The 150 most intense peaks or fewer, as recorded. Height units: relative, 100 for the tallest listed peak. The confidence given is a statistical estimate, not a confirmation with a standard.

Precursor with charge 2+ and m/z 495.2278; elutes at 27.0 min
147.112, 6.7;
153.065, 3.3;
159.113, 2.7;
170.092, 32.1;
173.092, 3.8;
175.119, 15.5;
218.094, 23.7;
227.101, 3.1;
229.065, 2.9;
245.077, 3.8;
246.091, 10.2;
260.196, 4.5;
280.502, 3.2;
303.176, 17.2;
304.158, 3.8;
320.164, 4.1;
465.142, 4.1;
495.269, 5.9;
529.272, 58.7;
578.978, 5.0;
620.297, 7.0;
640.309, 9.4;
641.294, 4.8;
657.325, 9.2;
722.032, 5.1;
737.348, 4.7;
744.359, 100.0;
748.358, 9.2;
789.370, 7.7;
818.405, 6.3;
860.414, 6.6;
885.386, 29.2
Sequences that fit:
1) NMSQPEQR | confident, 99%
Modifications: none | Elemental formula: C38H64N14O15S | Calculated monoisotopic mass: 988.4396 Da | Intensity explained: 61% | Backbone bonds with an ion: 5 of 7 | Observed mass: 988.441 Da | Residues whose order the peaks leave open: N1-M2, P5-E6
What each peak is: 744.359 (y6), 529.272 (y4), 218.094 (a2), 303.176 (y2), 175.119 (y1), 246.091 (b2), 640.309 (y5-NH3), 657.325 (y5), 320.164 (y5-H2O++), 227.101 (int(PE)), 229.065 (b2-NH3)

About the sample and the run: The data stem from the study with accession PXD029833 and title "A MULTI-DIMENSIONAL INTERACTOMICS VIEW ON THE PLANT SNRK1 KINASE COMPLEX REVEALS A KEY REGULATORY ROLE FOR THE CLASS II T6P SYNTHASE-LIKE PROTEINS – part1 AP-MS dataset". Sample from Arabidopsis thaliana. The proteins were cleaved with trypsin.